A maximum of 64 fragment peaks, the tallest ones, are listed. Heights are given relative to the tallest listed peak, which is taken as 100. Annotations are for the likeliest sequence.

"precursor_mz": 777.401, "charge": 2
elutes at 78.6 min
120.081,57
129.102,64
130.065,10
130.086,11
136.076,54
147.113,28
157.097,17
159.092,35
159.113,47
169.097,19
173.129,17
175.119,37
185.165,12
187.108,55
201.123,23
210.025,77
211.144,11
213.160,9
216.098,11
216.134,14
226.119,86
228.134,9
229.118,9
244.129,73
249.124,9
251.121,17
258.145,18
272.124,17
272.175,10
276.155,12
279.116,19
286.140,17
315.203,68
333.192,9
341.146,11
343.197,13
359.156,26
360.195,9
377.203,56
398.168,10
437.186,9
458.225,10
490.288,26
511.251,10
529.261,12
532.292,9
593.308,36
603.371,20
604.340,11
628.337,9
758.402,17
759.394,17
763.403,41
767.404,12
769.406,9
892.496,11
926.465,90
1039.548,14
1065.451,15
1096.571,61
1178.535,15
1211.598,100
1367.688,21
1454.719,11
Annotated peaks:
147.11	y1
276.16	y2
377.20	y3
490.29	y4
603.37	y5
763.40	y6
926.47	y7
1039.55	y8
1096.57	y9
1211.60	y10
1367.69	y12
1454.72	y13
187.11	b2
244.13	b3
343.20	b4
458.23	b5
129.10	y1-H2O
130.09	y1-NH3
258.15	y2-H2O
169.10	b2-H2O
226.12	b3-H2O
159.11	a2
216.13	a3
315.20	a4
157.10	internal-GV
272.12	internal-GVD
286.14	internal-DGL
359.16	internal-SGVD
437.19	internal-LYC(cam)
136.08	immonium Y
Proposed sequence: VSGVDGLYC(cam)LLTEK - confident
Chemical formula: C68H112N16O23S
Explained intensity: 65%
Cleavages seen: 13 of 13
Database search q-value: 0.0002
Protein's organism: Porites lobata
Residues the ladder does not order: none

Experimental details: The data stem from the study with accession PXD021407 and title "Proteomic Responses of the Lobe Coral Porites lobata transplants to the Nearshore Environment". Sample source (organism): Porites lobata. Sample details: material: coral fragment; extract: host S9 post-mitochondrial protein fraction, tryptic digest. Cleavage enzyme: trypsin. The spectra come from Q Exactive, and fragmentation was by HCD.